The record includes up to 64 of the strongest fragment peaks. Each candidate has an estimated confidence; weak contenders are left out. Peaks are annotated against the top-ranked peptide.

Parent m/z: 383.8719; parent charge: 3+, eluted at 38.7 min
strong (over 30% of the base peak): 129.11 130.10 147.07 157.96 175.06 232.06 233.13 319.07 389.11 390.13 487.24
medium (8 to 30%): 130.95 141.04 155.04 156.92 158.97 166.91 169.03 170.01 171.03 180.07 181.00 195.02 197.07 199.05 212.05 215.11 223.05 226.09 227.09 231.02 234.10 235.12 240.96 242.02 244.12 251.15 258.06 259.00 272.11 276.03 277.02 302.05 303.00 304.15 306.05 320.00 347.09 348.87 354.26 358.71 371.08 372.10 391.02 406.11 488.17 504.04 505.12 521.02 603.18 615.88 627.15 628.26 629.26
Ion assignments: 175.06 -> y1 +R, 232.06 -> y2 +G, 319.07 -> y3 +S, 390.13 -> y4 +A, 276.03 -> b2 +KF, 389.11 -> b3 +L, 302.05 -> y3-NH3, 258.06 -> b2-H2O, 391.02 -> y4 isotope
Match: KFLQENASGR [near certain, 99%]
Mods: none
Chemical formula: C49H80N16O16
Backbone bonds with an ion: 6 of 9
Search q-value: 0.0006
Protein's organism: Homo sapiens

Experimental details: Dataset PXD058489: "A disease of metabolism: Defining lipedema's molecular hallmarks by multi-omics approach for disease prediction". This one is from Homo sapiens. Recorded for this sample: run type: fraction series; material: subcutaneous adipose tissue; fraction: gel slice 1. The digest was prepared with trypsin. Data acquired on Orbitrap Fusion Lumos. Low-resolution MS/MS; allow 0.5 m/z on fragment masses.